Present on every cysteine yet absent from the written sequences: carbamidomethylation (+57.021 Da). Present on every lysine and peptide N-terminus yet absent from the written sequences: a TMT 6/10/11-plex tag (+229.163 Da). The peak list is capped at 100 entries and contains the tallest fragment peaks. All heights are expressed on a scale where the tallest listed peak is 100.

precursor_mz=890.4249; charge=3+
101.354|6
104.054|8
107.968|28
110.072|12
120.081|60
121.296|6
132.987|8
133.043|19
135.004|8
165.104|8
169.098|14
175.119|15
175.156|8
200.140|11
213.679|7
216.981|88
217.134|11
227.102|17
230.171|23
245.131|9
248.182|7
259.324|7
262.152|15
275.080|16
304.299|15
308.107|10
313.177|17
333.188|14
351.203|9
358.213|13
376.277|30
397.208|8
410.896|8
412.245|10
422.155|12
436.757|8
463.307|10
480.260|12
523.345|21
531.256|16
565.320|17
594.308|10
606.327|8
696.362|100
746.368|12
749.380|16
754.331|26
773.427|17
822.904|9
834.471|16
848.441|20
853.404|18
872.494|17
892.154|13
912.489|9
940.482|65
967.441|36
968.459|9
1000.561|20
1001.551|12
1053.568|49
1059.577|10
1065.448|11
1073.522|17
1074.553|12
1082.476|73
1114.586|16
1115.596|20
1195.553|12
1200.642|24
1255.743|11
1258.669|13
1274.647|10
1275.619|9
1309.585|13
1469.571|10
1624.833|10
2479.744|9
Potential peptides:
  FSTMPFLFCNINNVCNFASR selected as M+1 | 90%
Modifications: only the fixed ones | Elemental formula: C116[13C]4H179N30[15N]O32S3 | Theoretical neutral mass: 2667.2599 Da | Intensity explained: 38% | Cleavages seen: 13 of 19 | Precursor neutral mass: 2668.253 Da (M+1 peak) | Order taken from the database: F1-T3, P5-F6, C9-N12
Fragment annotation: 175.119 [y_1] | 262.152 [y_2] | 333.188 [y_3] | 480.260 [y_4] | 594.308 [y_5] | 754.331 [y_6] | 853.404 [y_7] | 967.441 [y_8] | 565.320 [b_3] | 696.362 [b_4] | 940.482 [b_6] | 1053.568 [b_7] | 1200.642 [b_8] | 912.489 [a_6] | 358.213 [internal PFL] | 104.054 [immonium M] | 120.081 [immonium F] | 133.043 [immonium C(cam)] | 230.171 [tag ion]

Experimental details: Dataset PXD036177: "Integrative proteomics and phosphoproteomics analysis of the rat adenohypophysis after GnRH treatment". Species of origin: Rattus norvegicus. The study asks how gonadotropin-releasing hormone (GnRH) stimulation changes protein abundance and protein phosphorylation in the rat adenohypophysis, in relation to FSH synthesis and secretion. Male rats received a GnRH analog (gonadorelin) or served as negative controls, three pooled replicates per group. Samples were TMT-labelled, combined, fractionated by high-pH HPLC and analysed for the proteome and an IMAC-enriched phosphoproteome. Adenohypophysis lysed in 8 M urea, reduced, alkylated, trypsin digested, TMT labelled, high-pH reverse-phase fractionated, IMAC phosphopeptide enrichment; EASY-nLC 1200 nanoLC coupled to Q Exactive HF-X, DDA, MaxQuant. The sample: material: adenohypophysis; multiplexed conditions: negative control and GnRH (gonadorelin) treated. The digesting enzyme was trypsin. Fragmentation | HCD.